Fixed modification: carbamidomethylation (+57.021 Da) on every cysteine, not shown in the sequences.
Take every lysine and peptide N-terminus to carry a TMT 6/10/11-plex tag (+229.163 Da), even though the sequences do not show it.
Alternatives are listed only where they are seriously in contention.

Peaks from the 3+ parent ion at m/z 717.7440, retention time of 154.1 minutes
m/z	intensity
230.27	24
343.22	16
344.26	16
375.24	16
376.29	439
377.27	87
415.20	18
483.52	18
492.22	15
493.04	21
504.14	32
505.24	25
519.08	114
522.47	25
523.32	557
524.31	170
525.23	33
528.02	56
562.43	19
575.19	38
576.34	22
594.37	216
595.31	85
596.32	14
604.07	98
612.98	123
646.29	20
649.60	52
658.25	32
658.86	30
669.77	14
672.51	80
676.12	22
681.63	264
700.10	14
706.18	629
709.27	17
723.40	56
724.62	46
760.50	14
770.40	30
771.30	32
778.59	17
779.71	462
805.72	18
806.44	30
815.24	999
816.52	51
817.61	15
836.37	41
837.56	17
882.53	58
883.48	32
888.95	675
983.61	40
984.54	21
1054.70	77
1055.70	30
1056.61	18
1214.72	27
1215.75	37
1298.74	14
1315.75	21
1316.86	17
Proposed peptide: LLTDPLTACTLEAFK
Probability: 99%
Chemical formula: C92[13C]8H165N19[15N]2O28S
Explained intensity: 80%
Protein match: Dynein heavy chain 2 (PAPYR_7518, A0ABQ8UCZ1)
Residues: 2955-2969
Measured neutral mass: 2150.210 Da
Labelled peaks:
230.27	24	unknown
343.22	16	b1+
344.26	16	unknown
375.24	16	unknown
376.29	439	y1+
377.27	87	y1+ 13C
415.20	18	unknown
483.52	18	unknown
492.22	15	unknown
493.04	21	unknown
504.14	32	unknown
505.24	25	unknown
519.08	114	b8-H2O++
522.47	25	unknown
523.32	557	y2+
524.31	170	y2+ 13C
525.23	33	unknown
528.02	56	b8++
562.43	19	unknown
575.19	38	unknown
576.34	22	unknown
594.37	216	y3+
595.31	85	y3+ 13C
596.32	14	unknown
604.07	98	unknown
612.98	123	unknown
646.29	20	unknown
649.60	52	unknown
658.25	32	b10++
658.86	30	unknown
669.77	14	unknown
672.51	80	b4+
676.12	22	unknown
681.63	264	unknown
700.10	14	unknown
706.18	629	b11-H2O++
709.27	17	unknown
723.40	56	y4+
724.62	46	unknown
760.50	14	unknown
770.40	30	b12-H2O++
771.30	32	unknown
778.59	17	unknown
779.71	462	b12++
805.72	18	unknown
806.44	30	unknown
815.24	999	b13++
816.52	51	unknown
817.61	15	unknown
836.37	41	y5+
837.56	17	y5+ 13C
882.53	58	b6+
883.48	32	b6+ 13C
888.95	675	b14++
983.61	40	b7+
984.54	21	b7+ 13C
1054.70	77	b8+
1055.70	30	b8+ 13C
1056.61	18	unknown
1214.72	27	b9+
1215.75	37	unknown
1298.74	14	unknown
1315.75	21	b10+
1316.86	17	b10+ 13C

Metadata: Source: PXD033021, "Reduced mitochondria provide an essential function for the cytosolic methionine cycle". The biological source of the sample is Paratrimastix pyriformis. The peptides result from digestion with trypsin. Which instrument and fragmentation? Orbitrap Fusion and CID. MS2 resolution: low (0.5 m/z tolerance).